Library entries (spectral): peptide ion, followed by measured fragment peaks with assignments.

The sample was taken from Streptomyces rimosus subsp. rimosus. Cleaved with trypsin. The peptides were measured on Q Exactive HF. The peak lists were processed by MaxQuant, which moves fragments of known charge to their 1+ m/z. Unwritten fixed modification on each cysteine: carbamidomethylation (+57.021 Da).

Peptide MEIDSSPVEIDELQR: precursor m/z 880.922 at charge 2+
129.101 = 33 | 136.076 = 67 | 143.118 = 104 | 157.133 = 23 | 158.092 = 24 y1-NH3
159.091 = 26 | 169.132 = 35 | 171.112 = 37 | 175.120 = 167 y1 | 185.127 = 33
188.075 = 50 | 197.129 = 54 | 199.108 = 123 | 201.086 = 28 | 201.124 = 40
203.066 = 20 | 215.139 = 37 | 226.119 = 22 | 227.103 = 288 | 229.119 = 52
233.096 = 186 a2 | 243.134 = 36 | 244.129 = 23 | 254.150 = 81 | 261.091 = 424 b2
262.152 = 40 | 272.166 = 46 | 284.122 = 28 | 298.141 = 506 internal IDS-H2O | 314.168 = 50
316.150 = 27 internal IDS | 322.188 = 80 | 326.170 = 35 internal PVE | 340.149 = 39 internal EID-H2O | 358.160 = 38 internal EID
369.174 = 52 | 374.174 = 48 b3 | 383.231 = 88 | 389.215 = 21 | 390.210 = 304
411.225 = 137 | 416.265 = 44 y3 | 427.184 = 27 | 463.148 = 23 | 468.246 = 45
472.289 = 25 | 489.202 = 61 b4 | 505.237 = 77 | 512.272 = 26 | 532.172 = 26
540.268 = 125 | 545.307 = 129 y4 | 611.306 = 31 | 618.324 = 76 | 648.319 = 21
660.331 = 113 y5 | 669.311 = 75 | 683.313 = 22 | 740.345 = 73 | 743.406 = 34
747.402 = 61 | 773.417 = 127 y6 | 777.378 = 30 | 778.354 = 240 | 786.367 = 64
812.382 = 25 | 848.941 = 20 | 849.390 = 149 | 850.393 = 189 | 899.502 = 70
902.461 = 119 y7 | 903.450 = 25 | 920.428 = 142 | 921.428 = 234 | 947.527 = 72
974.427 = 24 | 998.553 = 23 | 1001.534 = 50 y8 | 1015.546 = 22 | 1046.617 = 23
1049.470 = 376 | 1060.602 = 22 | 1081.545 = 20 y9-NH3 | 1098.582 = 999 y9 | 1160.501 = 51
1178.514 = 511 | 1185.614 = 220 y10 | 1187.594 = 38 | 1242.638 = 28 | 1272.649 = 181 y11
1292.604 = 261 | 1324.757 = 111 | 1362.657 = 50 | 1363.636 = 246 | 1387.675 = 308 y12
1418.709 = 32 | 1492.685 = 52 | 1500.765 = 62 y13 | 1501.749 = 33 | 1589.734 = 427
Conf.: firm, 99%